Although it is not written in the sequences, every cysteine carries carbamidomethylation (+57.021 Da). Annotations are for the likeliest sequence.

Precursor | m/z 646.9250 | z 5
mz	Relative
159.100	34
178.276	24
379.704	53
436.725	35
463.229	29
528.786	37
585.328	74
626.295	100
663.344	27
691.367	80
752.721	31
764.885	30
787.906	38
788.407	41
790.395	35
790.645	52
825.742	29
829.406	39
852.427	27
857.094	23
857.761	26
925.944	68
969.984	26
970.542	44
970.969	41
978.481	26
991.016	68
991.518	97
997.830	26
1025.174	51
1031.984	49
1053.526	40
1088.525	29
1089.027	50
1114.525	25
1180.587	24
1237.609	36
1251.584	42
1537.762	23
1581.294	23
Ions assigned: z(1) +R (159.100) | z(7) 2+ (379.704) | z(8) 2+ +N (436.725) | z(10) 2+ +IA (528.786) | z(11) 2+ +L (585.328) | z(13) 2+ +DP (691.367) | z(14) 2+ +M(ox) (764.885) | z(15) 2+ +E (829.406) | z(18) 2+ +LPI (991.016) | z(23) 3+ (857.094) | c(5) (463.229) | c(7) +SL (663.344) | c(11) (1114.525) | c(12) +H (1251.584) | c(12) 2+ (626.295) | c(15) 2+ +LPI (787.906) | c(16) 2+ +E (852.427) | c(17) 2+ +M(ox) (925.944) | c(19) 2+ +DP (1031.984) | c(20) 2+ +L (1088.525) | c(22) 2+ +IA (1180.587) | c(23) 2+ +N (1237.609) | c(29) 3+ (1025.174) | c(15) 2+ isotope (788.407) | z(18) 2+ isotope (991.518) | c(20) 2+ isotope (1089.027)
Possible sequences:
1. GAPGYSLDQAHHLPIEM(ox)DPLIANNSGVNKR, highly likely
Molecular formula: C139H220N42O45S
Monoisotopic mass: 3229.5938 Da
Mass error: -1.6 ppm
Share of listed intensity explained: 73%
Backbone bonds with an ion: 12 of 29
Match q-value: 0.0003
From protein: Neurobeachin (Nbea, Q9EPN1)
Protein positions: 2627-2656
Neutral mass: 3229.589 Da
Stretches of unproven order: G1-Y5, S6-L7, D8-H11, L13-I15, D18-P19, I21-A22, N24-K29

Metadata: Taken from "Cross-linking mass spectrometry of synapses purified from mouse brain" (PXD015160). The sample was taken from Mus musculus. Sample details: material: hippocampal synaptosomes; treatment: DSSO cross-linking. Digested with trypsin. Instrument = LTQ Orbitrap; fragmentation = ETD.